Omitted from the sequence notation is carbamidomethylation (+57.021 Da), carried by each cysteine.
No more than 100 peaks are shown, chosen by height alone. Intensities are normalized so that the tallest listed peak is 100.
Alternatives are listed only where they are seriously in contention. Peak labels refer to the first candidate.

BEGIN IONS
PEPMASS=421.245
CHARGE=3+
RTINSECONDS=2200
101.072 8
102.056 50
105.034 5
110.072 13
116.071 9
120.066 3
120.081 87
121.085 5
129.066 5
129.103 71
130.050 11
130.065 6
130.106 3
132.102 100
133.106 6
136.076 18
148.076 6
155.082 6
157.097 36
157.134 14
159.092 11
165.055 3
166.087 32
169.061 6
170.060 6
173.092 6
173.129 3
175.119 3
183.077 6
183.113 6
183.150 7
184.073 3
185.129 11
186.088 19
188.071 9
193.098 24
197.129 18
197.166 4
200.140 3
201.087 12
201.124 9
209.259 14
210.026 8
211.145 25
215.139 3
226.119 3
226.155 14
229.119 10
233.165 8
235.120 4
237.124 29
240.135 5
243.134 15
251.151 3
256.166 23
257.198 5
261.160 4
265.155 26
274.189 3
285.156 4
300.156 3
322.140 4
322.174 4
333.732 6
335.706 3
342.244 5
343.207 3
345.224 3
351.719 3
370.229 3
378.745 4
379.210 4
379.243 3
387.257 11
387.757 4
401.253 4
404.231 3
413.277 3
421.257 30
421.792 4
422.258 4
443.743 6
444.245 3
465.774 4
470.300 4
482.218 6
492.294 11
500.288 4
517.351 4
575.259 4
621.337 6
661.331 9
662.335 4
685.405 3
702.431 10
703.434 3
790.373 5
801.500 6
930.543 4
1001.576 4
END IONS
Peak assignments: {"132.102": "y1+ +L", "257.198": "b2+ +KK", "129.103": "b2++", "517.351": "b4+ +FL", "702.431": "b6+ +GQ", "351.719": "b6++", "801.500": "b7+ +V", "401.253": "b7++", "930.543": "b8+ +E", "465.774": "b8++", "1001.576": "b9+ +A", "243.134": "y2-H2O+", "685.405": "b6-NH3+", "343.207": "b6-NH3++", "285.156": "internal GQV", "300.156": "internal VEA", "101.072": "imm. Q", "102.056": "imm. E", "120.081": "imm. F", "121.085": "imm. F iso1", "133.106": "y1+ iso1", "703.434": "b6+ iso1"}
Likeliest peptide: KKFLGQVEAEL (prob. 0.99)
Monoisotopic mass: 1260.7078 Da; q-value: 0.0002; Order not shown by the fragments: F3-L4, G5-Q6

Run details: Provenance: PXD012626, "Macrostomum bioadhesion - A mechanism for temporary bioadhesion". The origin of the sample is Macrostomum lignano. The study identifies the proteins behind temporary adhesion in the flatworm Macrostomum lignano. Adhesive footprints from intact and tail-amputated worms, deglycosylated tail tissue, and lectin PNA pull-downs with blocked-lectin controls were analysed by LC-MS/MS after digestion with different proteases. The sample: strain: DV1; material: tail tissue; extract: deglycosylated. The protease here was Lys-N. MS2 spectra: HCD, acquired on Q Exactive.